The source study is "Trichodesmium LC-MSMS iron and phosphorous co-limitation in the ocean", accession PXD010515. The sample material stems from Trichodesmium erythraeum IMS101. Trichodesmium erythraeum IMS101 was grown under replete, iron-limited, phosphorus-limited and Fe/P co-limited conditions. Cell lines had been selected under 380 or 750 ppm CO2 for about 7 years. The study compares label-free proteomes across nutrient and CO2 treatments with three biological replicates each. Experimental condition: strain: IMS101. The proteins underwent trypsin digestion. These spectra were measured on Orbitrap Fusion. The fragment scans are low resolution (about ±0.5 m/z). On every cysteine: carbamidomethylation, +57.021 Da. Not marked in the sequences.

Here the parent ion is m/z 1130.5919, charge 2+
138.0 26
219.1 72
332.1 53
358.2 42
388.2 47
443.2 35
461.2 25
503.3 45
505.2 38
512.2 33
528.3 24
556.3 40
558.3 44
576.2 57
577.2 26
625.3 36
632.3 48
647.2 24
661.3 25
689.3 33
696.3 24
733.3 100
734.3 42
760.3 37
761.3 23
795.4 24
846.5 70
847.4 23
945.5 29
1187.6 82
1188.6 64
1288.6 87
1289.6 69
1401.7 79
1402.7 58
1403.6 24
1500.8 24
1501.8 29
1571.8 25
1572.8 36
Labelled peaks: 388.2 = y4; 503.3 = y5 +D; 632.3 = y6 +E; 733.3 = y7 +T; 846.5 = y8 +I; 945.5 = y9 +V; 1187.6 = y12 +GGQ; 1288.6 = y13 +T; 1401.7 = y14 +L; 1500.8 = y15 +V; 1571.8 = y16 +A; 219.1 = b2 +AM[+15.9949]; 332.1 = b3 +L; 461.2 = b4 +E; 576.2 = b5 +D; 689.3 = b6 +I; 760.3 = b7 +A; 443.2 = b4-H2O; 558.3 = b5-H2O; 661.3 = a6; 577.2 = b5 13C; 734.3 = y7 13C; 761.3 = b7 13C; 847.4 = y8 13C; 1188.6 = y12 13C; 1289.6 = y13 13C; 1402.7 = y14 13C
Peptide: AM[+15.9949]LEDIAVLTGGQVITEDAGLK (99%)
Formula: C97H166N24O35S | Calculated monoisotopic mass: 2259.1668 Da | Mass error: +1.1 ppm | Bond coverage: 15 of 21 | From protein: Chaperonin GroEL 2 (groEL2, Q10WQ4) | Taxon: Trichodesmium erythraeum | Order not fixed by the main ion series: A1-M2, G11-Q13, A19-K22